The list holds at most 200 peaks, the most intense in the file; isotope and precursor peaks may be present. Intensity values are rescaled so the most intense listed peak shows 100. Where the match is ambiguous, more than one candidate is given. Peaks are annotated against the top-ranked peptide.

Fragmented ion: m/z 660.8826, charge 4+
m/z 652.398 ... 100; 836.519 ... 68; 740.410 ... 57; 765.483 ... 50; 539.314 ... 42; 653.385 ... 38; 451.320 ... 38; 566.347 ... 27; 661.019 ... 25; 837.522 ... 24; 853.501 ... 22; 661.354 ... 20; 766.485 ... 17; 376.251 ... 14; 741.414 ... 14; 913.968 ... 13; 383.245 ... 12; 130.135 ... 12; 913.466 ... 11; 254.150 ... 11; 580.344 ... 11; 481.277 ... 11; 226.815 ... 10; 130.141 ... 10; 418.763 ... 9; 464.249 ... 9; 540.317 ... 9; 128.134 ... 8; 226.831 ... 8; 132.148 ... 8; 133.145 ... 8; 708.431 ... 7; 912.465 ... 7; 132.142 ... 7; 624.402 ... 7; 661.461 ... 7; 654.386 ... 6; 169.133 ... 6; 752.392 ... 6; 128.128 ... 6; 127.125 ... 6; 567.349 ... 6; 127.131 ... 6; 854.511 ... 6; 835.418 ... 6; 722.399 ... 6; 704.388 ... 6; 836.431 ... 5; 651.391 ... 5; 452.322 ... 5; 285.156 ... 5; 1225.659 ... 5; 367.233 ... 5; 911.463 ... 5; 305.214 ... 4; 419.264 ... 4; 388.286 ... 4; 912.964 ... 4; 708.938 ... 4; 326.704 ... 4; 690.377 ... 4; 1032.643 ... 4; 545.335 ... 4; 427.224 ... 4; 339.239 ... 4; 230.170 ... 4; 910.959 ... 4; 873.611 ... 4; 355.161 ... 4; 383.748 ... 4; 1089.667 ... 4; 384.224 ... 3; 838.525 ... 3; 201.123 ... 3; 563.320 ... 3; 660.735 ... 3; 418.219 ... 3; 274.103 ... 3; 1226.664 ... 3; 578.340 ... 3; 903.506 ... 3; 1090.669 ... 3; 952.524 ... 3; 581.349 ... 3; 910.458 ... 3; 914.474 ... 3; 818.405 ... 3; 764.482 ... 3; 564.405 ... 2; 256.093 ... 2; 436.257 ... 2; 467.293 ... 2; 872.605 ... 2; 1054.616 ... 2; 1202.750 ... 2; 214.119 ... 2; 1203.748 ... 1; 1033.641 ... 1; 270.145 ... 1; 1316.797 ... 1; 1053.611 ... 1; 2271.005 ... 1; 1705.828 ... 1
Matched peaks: 451.320 = y1+; 566.347 = y2+; 653.385 = y3+; 740.410 = y4+; 853.501 = y5+; 1053.611 = y7+; 1225.659 = y9+; 376.251 = b1+; 539.314 = b2+; 652.398 = b3+; 765.483 = b4+; 836.519 = b5+; 1032.643 = b7+; 1089.667 = b8+; 1202.750 = b9+; 1316.797 = b10+; 722.399 = y4-H2O+; 624.402 = a3+; 201.123 = internal TV; 214.119 = internal NV; 254.150 = internal PVG; 256.093 = internal GDT-H2O; 274.103 = internal GDT; 285.156 = internal GLN; 367.233 = internal PVGL; 384.224 = internal VGLN; 481.277 = internal PVGLN; 580.344 = internal PVGLNV; 305.214 = intact tag; 127.125 = tag reporter; 127.131 = tag reporter; 128.128 = tag reporter; 128.134 = tag reporter; 130.135 = tag reporter; 130.141 = tag reporter; 132.142 = tag reporter; 132.148 = tag reporter; 133.145 = tag reporter; 452.322 = y1+ isotope; 540.317 = b2+ isotope; 567.349 = y2+ isotope; 581.349 = internal PVGLNV isotope; 654.386 = y3+ isotope; 741.414 = y4+ isotope; 766.485 = b4+ isotope; 837.522 = b5+ isotope; 838.525 = b5+ 2nd isotope; 854.511 = y5+ isotope; 1033.641 = b7+ isotope; 1090.669 = b8+ isotope; 1203.748 = b9+ isotope; 1226.664 = y9+ isotope
Peptide candidates:
  [TMTpro]-AYILAPVGLNVGDTVISSDK[TMTpro] (60%)
  [TMTpro]-AYIIAPVGLNVGDTVLSSDK[TMTpro] (35%)
The sequence fits with Ile and with Leu.
Measured neutral mass: 2639.501 Da

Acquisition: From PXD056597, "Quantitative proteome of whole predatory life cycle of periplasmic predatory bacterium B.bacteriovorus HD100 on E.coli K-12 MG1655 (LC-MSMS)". The sample originates from Bdellovibrio bacteriovorus HD100. Recorded for this sample: strain: HD100 and K-12 MG1655; material: cell pellet; genotype: wild type; medium: Ca/HEPES buffer. The peptides result from digestion with trypsin. The mass spectrometer was Orbitrap Fusion Lumos.